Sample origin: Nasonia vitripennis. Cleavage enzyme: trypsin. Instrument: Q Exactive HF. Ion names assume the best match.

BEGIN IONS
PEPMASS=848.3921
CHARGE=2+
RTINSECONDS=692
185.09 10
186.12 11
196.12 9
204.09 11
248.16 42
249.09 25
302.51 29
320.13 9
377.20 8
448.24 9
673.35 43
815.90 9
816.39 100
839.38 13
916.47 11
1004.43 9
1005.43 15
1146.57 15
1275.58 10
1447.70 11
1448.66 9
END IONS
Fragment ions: 248.16 = y2, 377.20 = y3, 448.24 = y4, 673.35 = y7, 916.47 = y9, 1146.57 = y11, 1447.70 = y14, 249.09 = b2, 320.13 = b3, 185.09 = b2-CH4SO, 1005.43 = b9-H2O, 816.39 = parent-CH4SO 2+, 839.38 = parent-H2O 2+
Possible sequences: {"TM[Oxidation]ATETEKN[Deamidated]GPAAETK": "almost certain, 98%"}
PTMs: oxidation on M2 and deamidation on N9
Elemental formula: C68H114N18O30S
Matched intensity: 76%
Bond coverage: 8 of 15
Observed mass: 1694.770 Da